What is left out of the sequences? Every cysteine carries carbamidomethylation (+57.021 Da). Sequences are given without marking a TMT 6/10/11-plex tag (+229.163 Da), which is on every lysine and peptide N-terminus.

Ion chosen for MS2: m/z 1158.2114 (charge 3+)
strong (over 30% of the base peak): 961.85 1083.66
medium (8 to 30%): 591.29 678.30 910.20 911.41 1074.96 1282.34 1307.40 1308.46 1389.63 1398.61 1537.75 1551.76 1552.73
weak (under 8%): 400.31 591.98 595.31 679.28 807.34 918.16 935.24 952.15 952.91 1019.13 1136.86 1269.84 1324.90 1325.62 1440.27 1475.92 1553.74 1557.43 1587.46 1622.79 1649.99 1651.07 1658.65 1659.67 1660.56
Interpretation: AVYDEQGTVDEDSPVLTQDRDWEAYWR (very likely, 90%)
Calculated mass: 3471.6058 Da; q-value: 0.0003; Species: Homo sapiens; Neutral mass: 3471.612 Da
Ion assignments: b2 400.31 | y8^2 591.29 | y4 595.31 | b4 678.30 | b4 13C 679.28 | b5 807.34 | y6 910.20 | b6 935.24 | y15^2 961.85 | y17-17^2 or y17-18^2 1074.96 | y17^2 1083.66 | y21^2 1269.84 | b21^2 1282.34 | b10 1307.40 | b10 13C 1308.46 | y23^2 1398.61 | b12 1551.76 | b12 13C 1552.73 | b26^2 1649.99

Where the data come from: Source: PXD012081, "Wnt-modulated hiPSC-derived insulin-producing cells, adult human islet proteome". organism=Homo sapiens. Sample details: run type: fraction series; material: hiPSC-derived pancreatic endocrine cells and adult pancreatic islets (mixed in TMT pool); extract: basic pH reversed-phase peptide fraction. Enzymatic digestion was performed using trypsin. Instrument: Orbitrap Fusion (fragmentation by CID). Fragments were measured at unit resolution, so match them within 0.5 m/z.